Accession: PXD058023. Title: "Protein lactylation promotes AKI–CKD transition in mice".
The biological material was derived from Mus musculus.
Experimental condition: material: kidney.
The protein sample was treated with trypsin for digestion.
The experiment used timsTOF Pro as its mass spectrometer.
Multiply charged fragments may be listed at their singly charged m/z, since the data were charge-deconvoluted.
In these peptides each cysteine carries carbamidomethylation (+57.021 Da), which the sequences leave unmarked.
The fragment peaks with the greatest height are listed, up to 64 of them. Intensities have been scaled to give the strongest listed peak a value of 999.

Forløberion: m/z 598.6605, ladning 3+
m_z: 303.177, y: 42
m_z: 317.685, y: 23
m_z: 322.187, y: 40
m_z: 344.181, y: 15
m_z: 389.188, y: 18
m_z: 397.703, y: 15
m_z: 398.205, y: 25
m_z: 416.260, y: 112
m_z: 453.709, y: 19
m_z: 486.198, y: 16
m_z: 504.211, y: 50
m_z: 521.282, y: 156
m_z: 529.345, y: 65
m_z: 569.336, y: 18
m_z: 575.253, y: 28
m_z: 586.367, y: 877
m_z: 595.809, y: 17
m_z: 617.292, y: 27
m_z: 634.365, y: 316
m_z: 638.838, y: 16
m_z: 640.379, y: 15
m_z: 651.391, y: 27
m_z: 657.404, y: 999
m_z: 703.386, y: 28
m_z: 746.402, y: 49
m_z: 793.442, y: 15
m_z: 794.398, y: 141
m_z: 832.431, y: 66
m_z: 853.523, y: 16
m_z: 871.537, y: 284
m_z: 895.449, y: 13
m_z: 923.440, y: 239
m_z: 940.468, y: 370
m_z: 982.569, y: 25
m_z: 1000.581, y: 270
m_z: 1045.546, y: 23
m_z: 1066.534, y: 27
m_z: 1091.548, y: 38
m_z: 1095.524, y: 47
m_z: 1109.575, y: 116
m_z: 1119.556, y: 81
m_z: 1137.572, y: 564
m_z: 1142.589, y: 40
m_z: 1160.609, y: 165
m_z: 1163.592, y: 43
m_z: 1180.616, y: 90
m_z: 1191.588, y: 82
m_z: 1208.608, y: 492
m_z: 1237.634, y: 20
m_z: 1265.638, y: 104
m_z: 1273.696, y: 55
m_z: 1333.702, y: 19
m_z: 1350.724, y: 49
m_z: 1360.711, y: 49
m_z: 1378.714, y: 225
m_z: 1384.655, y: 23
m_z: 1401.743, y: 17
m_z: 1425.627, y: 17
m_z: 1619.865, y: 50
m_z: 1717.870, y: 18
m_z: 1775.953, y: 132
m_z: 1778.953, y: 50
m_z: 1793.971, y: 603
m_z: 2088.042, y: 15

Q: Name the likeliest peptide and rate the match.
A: AHIAQLCEK[hydroxyisobutyryl]AGLLQR
Est. probability: 0.90

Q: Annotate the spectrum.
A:
303.177 → y2
317.685 → b6++
322.187 → b3
344.181 → int(EK[hydroxyisobutyryl])
389.188 → b7-NH3++
397.703 → b7++
416.260 → y3
453.709 → b8-NH3++
486.198 → int(CEK[hydroxyisobutyryl]-H2O)
504.211 → int(CEK[hydroxyisobutyryl])
521.282 → b5
529.345 → y4
569.336 → y5-NH3
575.253 → int(CEK[hydroxyisobutyryl]A)
586.367 → y5
595.809 → b10-H2O++
617.292 → int(LCEK[hydroxyisobutyryl])
634.365 → b6
640.379 → y6-NH3
657.404 → y6
746.402 → b13++
793.442 → y13++
794.398 → b7
871.537 → y7
895.449 → a8
923.440 → b8
982.569 → y8-H2O
1000.581 → y8
1109.575 → a9
1119.556 → b9-H2O
1137.572 → b9
1142.589 → y9-H2O
1160.609 → y9
1180.616 → a10
1191.588 → b10-NH3
1208.608 → b10
1237.634 → a11
1265.638 → b11
1273.696 → y10
1350.724 → a12
1360.711 → b12-H2O
1378.714 → b12
1401.743 → y11
1619.865 → b14
1793.971 → p

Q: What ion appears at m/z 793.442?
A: The annotation at m/z 793.442 is y13++, which stands for the last 13 residues (IAQLCEKAGLLQR), charge 2+.

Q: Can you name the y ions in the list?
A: y2, y3, y4, y5, y6, y7, y8, y9, y10, y11 and y13.

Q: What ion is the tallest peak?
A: m/z 657.404 is identified as y6, representing the last 6 residues (AGLLQR), charge 1+.

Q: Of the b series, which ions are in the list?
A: b3, b5, b6, b7, b8, b9, b10, b11, b12, b13 and b14.